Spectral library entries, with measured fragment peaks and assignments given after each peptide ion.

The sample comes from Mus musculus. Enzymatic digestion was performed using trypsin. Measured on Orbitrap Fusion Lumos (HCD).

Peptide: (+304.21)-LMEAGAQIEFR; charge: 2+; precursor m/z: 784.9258
101.071  4.5 Q immonium
110.071  11.8
112.087  3.2 R-17 immonium
120.080  4.5 F immonium
136.076  21.0
149.128  4.0
149.137  7.1
149.146  15.0
149.157  10.0
149.166  7.2
149.175  3.2
156.967  3.8
158.092  6.3 y1-17
175.119  21.8 y1
178.262  16.2
183.149  3.2
230.170  15.3
242.150  3.9
270.108  6.1
305.161  4.8 y2-17
305.215  14.7 cleaved tag
322.188  33.4 y2
359.714  6.4
368.227  9.2
388.288  3.6
390.304  9.8 a1
403.724  7.0
418.299  26.6 b1
423.744  18.0
439.241  4.2
451.230  3.2 y3
451.320  12.9
544.808  4.3
549.338  10.1 b2
564.326  3.6
581.362  17.6
678.378  11.2 b3
718.423  8.6
749.420  5.4 b4
806.442  8.4 b5
820.431  8.0 y7
822.427  3.4
846.482  3.3
877.479  11.8 b6
891.469  24.2 y8
907.497  7.8
1005.538  14.7 b7
1008.550  9.7
1020.511  13.8 y9
1118.627  4.9 b8
1137.587  5.3
1151.550  23.8 y10
1191.604  7.0
1247.661  8.0 b9
1264.639  6.3
1321.662  4.9
1339.678  14.9
1393.698  6.8
1394.694  19.9
1408.708  16.3
1411.718  99.4
1412.722  100.0
1439.715  6.7
1507.784  4.8
ID confidence: very strong

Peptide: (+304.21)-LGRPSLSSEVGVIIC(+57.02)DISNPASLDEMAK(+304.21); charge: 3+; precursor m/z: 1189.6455
141.102  9.0 int PA-28
149.050  8.9
149.091  9.1
149.104  11.9
149.111  10.2
149.118  13.8
149.125  16.6
149.132  36.6
149.139  34.9
149.147  95.3
149.155  52.4
149.162  42.0
149.169  22.5
149.175  18.3
149.182  11.2
149.196  14.6
149.203  9.7
169.097  10.6 int PA
178.262  83.6
183.112  8.5
230.170  25.0
238.119  9.2
240.516  8.5
269.308  9.8
276.065  23.3 int C(+57.02)D
289.102  9.3
296.160  13.7
305.215  13.7 cleaved tag
361.155  10.9
389.150  10.2 int IC(+57.02)D
394.945  10.0
451.320  75.7 y1
457.213  10.8
484.242  11.9 int PASLD
522.359  62.3 y2
616.353  25.9 b9^2
631.422  13.1 b3
653.399  24.4 y3
665.888  18.6 b10^2
694.396  100.0 b11^2
725.386  10.0
729.933  19.9
730.435  25.2
743.932  96.6 b12^2
782.444  27.3 y4
786.466  10.0
800.472  62.4 b13^2
857.017  20.6 b14^2
867.855  9.8
879.446  10.8
897.468  26.0 y5
994.551  46.8 b16^2
995.048  62.6 b16^2 iso1
1010.552  15.9 y6
1097.586  29.0 y7
1152.120  13.9
1231.701  15.5 b9
1265.660  39.0
1458.836  13.6
1459.859  11.5
1486.856  15.5 b12
1487.859  16.3 b12 iso1
1572.958  11.9
1781.074  10.5
ID confidence: very strong

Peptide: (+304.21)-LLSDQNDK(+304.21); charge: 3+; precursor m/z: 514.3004
101.071  5.8 Q immonium
149.136  2.3
149.142  3.1
149.150  6.2
149.157  2.3
149.164  2.6
157.061  4.6
175.072  3.7 int SD-28
175.119  4.6
178.260  5.3
181.061  2.4
184.072  2.1
185.056  3.2 int SD-18
194.648  6.0
203.066  11.9 int SD
220.092  2.4
226.082  7.1
230.077  2.0 int ND
230.170  9.5
244.093  6.0 int DQ
298.140  2.5
300.706  2.4
305.214  35.4 cleaved tag
322.225  2.8
323.098  5.5
323.215  3.4
323.672  4.2
324.083  2.0
331.125  2.2 int SDQ
341.109  5.8
366.733  2.0
387.209  3.7
388.288  27.2
390.303  16.4 a1
395.722  4.1 y4-18^2
417.294  4.5
418.299  100.0 b1
451.320  55.7 y1
503.389  4.5 a2
530.381  2.7
531.383  64.4 b2
548.335  2.0 y2-18
548.374  2.0
566.347  36.4 y2
576.331  2.1
590.418  3.1 a3
600.404  15.4 b3-18
618.415  30.4 b3
635.442  2.1
645.426  4.2
663.364  15.0 y3-17
680.390  20.7 y3
715.430  3.4 b4-18
733.442  32.1 b4
750.470  4.5
774.397  10.2
791.422  5.4 y4-17
833.506  2.8 a5
853.480  2.2
861.501  8.4 b5
867.459  8.1
870.467  6.4
871.478  7.7
873.474  6.1
ID confidence: very strong